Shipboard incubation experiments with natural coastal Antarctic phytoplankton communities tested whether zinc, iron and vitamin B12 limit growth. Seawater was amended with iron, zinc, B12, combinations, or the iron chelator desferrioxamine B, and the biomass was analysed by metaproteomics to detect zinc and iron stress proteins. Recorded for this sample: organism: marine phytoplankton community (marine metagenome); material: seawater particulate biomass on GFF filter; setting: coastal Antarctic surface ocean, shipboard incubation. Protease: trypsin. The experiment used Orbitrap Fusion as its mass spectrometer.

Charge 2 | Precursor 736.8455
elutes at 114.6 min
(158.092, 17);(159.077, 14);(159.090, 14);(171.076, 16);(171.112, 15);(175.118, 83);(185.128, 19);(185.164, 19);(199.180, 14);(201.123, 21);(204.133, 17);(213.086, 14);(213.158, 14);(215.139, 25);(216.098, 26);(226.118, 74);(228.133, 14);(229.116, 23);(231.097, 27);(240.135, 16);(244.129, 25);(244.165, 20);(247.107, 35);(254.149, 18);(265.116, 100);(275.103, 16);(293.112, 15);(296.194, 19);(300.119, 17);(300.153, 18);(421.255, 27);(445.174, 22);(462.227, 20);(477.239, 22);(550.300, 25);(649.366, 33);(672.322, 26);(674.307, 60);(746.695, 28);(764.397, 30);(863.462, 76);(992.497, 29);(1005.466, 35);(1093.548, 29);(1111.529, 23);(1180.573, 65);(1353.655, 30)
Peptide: EYSTEVDVEFVR
Assignment confidence: near certain, 99%
Could also be: nothing close
PTMs: none
Theoretical neutral mass: 1471.6831 Da
Matched intensity: 49%
Residues whose order the peaks leave open: F10-V11
What each peak is: 265.12 is a2+; 175.12 is y1+; 863.46 is y7+; 1180.57 is y10+; 649.37 is y5+; 764.40 is y6+; 1093.55 is y9+; 992.50 is y8+; 231.10 is int(TE); 421.26 is y3+; 672.32 is y11++; 550.30 is y4+; 229.12 is int(EV); 201.12 is int(EV-CO); 158.09 is y1-NH3+; 275.10 is b2-H2O+; 293.11 is b2+; 213.09 is int(TE-H2O)